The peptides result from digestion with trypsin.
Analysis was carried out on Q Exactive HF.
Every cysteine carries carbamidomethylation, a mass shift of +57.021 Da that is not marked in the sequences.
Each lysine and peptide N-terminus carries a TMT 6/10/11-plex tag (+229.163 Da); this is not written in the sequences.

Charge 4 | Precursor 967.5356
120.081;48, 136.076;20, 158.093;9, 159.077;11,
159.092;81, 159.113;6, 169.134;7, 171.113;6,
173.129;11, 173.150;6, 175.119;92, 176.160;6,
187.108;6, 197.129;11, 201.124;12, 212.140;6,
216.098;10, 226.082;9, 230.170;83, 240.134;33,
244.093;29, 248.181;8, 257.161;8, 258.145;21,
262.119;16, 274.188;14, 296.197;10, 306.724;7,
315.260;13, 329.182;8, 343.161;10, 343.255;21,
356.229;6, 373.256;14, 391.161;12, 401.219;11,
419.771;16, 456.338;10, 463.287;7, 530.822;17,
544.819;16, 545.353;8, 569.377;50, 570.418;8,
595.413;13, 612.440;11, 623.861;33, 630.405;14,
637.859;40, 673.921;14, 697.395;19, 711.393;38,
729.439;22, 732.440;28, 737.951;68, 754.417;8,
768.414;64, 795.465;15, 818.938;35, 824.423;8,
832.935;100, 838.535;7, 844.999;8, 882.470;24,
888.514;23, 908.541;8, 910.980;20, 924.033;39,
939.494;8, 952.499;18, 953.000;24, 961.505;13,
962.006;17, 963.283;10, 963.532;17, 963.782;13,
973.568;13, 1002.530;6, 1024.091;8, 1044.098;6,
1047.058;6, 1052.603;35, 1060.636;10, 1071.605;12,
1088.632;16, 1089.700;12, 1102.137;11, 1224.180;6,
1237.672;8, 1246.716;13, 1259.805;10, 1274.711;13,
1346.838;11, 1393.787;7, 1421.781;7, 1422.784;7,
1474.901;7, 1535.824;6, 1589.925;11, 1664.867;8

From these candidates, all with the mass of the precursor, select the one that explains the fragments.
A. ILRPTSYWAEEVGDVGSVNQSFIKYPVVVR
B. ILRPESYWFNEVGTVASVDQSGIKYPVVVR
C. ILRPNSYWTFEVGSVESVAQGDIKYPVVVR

Answer: B, ILRPESYWFNEVGTVASVDQSGIKYPVVVR.

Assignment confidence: 0.99
Assignments: Imm-F = 120.081 | Imm-Y = 136.076 | y1-NH3 = 158.093 | internal GT = 159.077 | Imm-W = 159.092 | internal SV-CO = 159.113 | internal PV-CO = 169.134 | internal VA = 171.113 | internal TV-CO = 173.129 | y1 = 175.119 | internal SV = 187.108 | internal PV = 197.129 | internal TV = 201.124 | internal QS = 216.098 | internal NE-H2O = 226.082 | cleaved tag = 230.170 | internal VGT-H2O = 240.134 | internal NE = 244.093 | y2-NH3 = 257.161 | internal VGT = 258.145 | internal FN = 262.119 | y2 = 274.188 | internal PVV = 296.197 | b3(2+) = 306.724 | a1 = 315.260 | internal GTVA = 329.182 | internal NEV = 343.161 | b1 = 343.255 | y3-NH3 = 356.229 | y3 = 373.256 | internal FNE = 391.161 | b5(2+) = 419.771 | b2 = 456.338 | b6(2+) = 463.287 | b7(2+) = 544.819 | y7(2+) = 545.353 | y5 = 569.377 | b3-NH3 = 595.413 | b3 = 612.440 | y9(2+) = 630.405 | b8(2+) = 637.859 | y10(2+) = 673.921 | b9(2+) = 711.393 | y11-NH3(2+) = 729.439 | y6 = 732.440 | y11(2+) = 737.951 | b10(2+) = 768.414 | y12(2+) = 795.465 | b11-NH3(2+) = 824.423 | b11(2+) = 832.935 | b5 = 838.535 | y13(2+) = 844.999 | b12(2+) = 882.470 | y14(2+) = 888.514 | b6-NH3 = 908.541 | b13(2+) = 910.980 | y15(2+) = 924.033 | b14-H2O(2+) = 952.499 | b14-NH3(2+) = 953.000 | b14(2+) = 961.505 | b14(2+) M+1 = 962.006 | precursor-NH3(4+) = 963.283 | precursor-NH3(4+) M+1 = 963.532 | precursor-NH3(4+) M+2 = 963.782 | y16(2+) = 973.568 | b15-NH3(2+) = 1002.530 | y17(2+) = 1024.091 | y18-NH3(2+) = 1044.098 | y18(2+) = 1052.603 | a7 = 1060.636 | b7-NH3 = 1071.605 | b7 = 1088.632 | y7 = 1089.700 | y19(2+) = 1102.137 | a8 = 1246.716 | y9 = 1259.805 | b8 = 1274.711 | y10 = 1346.838 | a9 = 1393.787 | b9 = 1421.781 | b9 M+1 = 1422.784 | y11 = 1474.901 | b10 = 1535.824 | y12 = 1589.925 | b11 = 1664.867